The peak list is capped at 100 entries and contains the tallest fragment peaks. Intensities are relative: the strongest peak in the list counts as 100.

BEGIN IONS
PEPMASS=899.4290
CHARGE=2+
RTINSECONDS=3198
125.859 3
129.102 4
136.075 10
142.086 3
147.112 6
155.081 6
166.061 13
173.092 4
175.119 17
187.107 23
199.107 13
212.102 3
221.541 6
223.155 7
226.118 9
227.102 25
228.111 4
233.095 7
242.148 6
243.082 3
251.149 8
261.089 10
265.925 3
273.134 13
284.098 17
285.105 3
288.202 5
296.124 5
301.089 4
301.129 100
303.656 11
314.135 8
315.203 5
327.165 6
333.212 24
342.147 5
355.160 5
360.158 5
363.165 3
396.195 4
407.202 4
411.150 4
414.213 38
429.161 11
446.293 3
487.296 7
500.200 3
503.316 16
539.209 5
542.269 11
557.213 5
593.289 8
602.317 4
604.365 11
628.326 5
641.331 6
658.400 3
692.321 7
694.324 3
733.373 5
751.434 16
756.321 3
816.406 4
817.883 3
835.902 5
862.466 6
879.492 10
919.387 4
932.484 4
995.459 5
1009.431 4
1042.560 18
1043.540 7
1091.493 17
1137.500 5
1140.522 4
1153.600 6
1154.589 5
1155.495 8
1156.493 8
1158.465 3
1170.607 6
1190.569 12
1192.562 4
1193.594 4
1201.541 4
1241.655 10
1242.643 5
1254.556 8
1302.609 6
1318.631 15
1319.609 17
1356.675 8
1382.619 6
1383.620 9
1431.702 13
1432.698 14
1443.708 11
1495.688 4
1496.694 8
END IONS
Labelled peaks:
129.102,y1-H2O
136.075,immonium Y
147.112,y1
226.118,b3
296.124,internal-PES-H2O
314.135,internal-PES
315.203,y2-H2O
327.165,a4
333.212,y2
355.160,b4
363.165,internal-AQY
429.161,internal-PESD
446.293,y3
500.200,internal-PESDA
503.316,y4
539.209,b6-H2O
557.213,b6
604.365,y5
751.434,y6
756.321,b8
862.466,y7-NH3
879.492,y7
1042.560,y8
1170.607,y9
1241.655,y10
1356.675,y11
1443.708,y12
Top hit: AGPESDAQYQFTGIK(cm)K (moderate, 75%)
Observed mass: 1796.843 Da

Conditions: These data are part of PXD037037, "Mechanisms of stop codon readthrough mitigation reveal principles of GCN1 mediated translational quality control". Organisms in this study: Caenorhabditis elegans and Homo sapiens. Enzyme: trypsin. The fragmentation method was HCD, and the measurements were made on Q Exactive HF.